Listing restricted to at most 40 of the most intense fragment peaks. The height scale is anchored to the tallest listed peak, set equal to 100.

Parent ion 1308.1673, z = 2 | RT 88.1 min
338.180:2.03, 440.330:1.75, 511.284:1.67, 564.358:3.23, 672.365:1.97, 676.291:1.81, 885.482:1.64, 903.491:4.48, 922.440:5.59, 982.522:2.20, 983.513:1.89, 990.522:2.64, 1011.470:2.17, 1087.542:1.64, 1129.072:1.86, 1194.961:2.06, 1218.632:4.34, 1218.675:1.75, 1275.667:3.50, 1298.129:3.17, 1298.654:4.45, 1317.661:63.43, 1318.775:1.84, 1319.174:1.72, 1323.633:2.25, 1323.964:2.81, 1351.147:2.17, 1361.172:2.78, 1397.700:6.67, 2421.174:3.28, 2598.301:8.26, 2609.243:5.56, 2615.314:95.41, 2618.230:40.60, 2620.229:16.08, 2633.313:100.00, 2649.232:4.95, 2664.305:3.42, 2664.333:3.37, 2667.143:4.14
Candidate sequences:
1) VIFSTAAGGVSDIGPFNTDTTLIYR 90%
Calculated mass: 2614.3279 Da
Error: -3.0 ppm
Share of listed intensity explained: 30%
Cleavages seen: 6 of 24
Precursor neutral mass: 2614.320 Da
Peak identities:
| m/z | ion |
|---|---|
| 2615.31 | p |
| 1397.70 | y12 |
| 903.49 | b10 |
| 1218.63 | b13 |
| 1275.67 | b14 |
| 990.52 | b11 |
| 982.52 | y8 |
| 338.18 | y2 |
| 672.37 | b7-18 |
| 885.48 | b10-18 |
| 1087.54 | b12-18 |

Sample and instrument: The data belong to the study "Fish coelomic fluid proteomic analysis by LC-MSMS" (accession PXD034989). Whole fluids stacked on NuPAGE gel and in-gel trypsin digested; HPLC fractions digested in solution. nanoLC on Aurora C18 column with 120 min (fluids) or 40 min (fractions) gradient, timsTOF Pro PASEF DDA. For digestion, trypsin was used. The data come from timsTOF Pro.